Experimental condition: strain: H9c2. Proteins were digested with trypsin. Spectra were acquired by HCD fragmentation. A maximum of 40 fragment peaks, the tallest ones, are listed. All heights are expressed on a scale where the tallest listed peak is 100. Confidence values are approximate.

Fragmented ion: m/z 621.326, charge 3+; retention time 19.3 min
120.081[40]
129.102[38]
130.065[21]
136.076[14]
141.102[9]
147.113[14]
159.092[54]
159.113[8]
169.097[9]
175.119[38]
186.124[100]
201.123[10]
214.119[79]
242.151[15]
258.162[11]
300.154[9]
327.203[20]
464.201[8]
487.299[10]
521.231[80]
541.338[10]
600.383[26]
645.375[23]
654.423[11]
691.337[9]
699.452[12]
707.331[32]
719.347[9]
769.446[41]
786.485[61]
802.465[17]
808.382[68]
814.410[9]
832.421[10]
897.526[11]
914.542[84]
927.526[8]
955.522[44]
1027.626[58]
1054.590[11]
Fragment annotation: 159.092 -> W immonium; 175.119 -> y1; 300.154 -> IDA internal; 521.231 -> y5; 541.338 -> b5; 654.423 -> b6; 707.331 -> y7; 769.446 -> b7; 808.382 -> y8; 927.526 -> a8; 955.522 -> b8; 1054.590 -> b9
First choice: KIDALLDWVTSVGSSDR (confident, 99%)
Calculated monoisotopic mass: 1860.9581 Da; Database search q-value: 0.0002; Order not shown by the fragments: K1-L5, S11-V12, G13-D16